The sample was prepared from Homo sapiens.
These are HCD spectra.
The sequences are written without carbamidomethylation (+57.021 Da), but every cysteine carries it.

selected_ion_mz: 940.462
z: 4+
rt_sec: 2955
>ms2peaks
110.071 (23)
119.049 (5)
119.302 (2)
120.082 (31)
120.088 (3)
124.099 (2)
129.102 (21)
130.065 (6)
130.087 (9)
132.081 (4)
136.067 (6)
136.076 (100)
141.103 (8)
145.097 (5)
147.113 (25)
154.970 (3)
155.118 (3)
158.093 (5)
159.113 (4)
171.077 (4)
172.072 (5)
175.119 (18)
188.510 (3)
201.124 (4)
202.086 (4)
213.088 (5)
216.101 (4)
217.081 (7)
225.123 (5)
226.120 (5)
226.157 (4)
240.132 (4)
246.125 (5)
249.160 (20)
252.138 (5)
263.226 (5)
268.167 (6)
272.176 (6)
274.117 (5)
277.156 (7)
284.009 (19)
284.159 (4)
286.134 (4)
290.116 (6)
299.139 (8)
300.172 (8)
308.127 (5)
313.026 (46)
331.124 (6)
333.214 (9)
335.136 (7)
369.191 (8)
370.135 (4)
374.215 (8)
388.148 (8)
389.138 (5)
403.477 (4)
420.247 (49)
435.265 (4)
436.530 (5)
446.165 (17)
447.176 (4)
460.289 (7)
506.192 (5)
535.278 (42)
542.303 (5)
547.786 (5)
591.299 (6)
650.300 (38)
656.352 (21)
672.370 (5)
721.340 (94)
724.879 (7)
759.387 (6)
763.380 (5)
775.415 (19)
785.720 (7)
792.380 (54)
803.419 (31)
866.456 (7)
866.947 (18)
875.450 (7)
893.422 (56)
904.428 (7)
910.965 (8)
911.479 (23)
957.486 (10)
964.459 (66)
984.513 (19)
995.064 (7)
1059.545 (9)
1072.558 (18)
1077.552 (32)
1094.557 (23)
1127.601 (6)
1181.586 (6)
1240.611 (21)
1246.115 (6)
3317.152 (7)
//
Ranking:
* RTNVANFPGHSGPITSIAFSENGYYLATAADDSSVK with an M+1 precursor, probability 0.85
Calculated mass: 3756.8020 Da
Share of listed intensity explained: 69%
Bonds covered: 22 of 35
Protein match: Pre-mRNA-processing factor 19 (PRPF19, Q9UMS4)
Residues: 382-417
Taxon: Homo sapiens
Residues whose order the peaks leave open: R1-A5, P8-G9, G12-I14, T15-I17, S20-G23, S34-V35
What each peak is: 110.07 is imm(H), 120.08 is imm(F), 129.10 is y1-H2O, 130.09 is y1-NH3, 136.08 is imm(Y), 147.11 is y1, 172.07 is internal NG, 201.12 is internal SI, 217.08 is internal SE, 249.16 is internal YL-CO, 268.17 is internal GPI, 277.16 is internal YL, 331.12 is internal SEN, 333.21 is y3, 335.14 is internal NGY, 388.15 is internal SENG, 420.25 is y4, 535.28 is y5, 542.30 is b5, 547.79 is b10 2+, 591.30 is b11 2+, 650.30 is y6, 656.35 is b6, 721.34 is y7, 724.88 is b14 2+, 785.72 is b23 3+, 792.38 is y8, 803.42 is b7, 866.46 is b17-H2O 2+, 866.95 is b17-NH3 2+, 875.45 is b17 2+, 893.42 is y9, 910.97 is b18 2+, 957.49 is b9, 964.46 is y10, 984.51 is b19 2+, 1059.55 is y11-H2O, 1077.55 is y11, 1094.56 is b10, 1181.59 is b11, 1240.61 is y12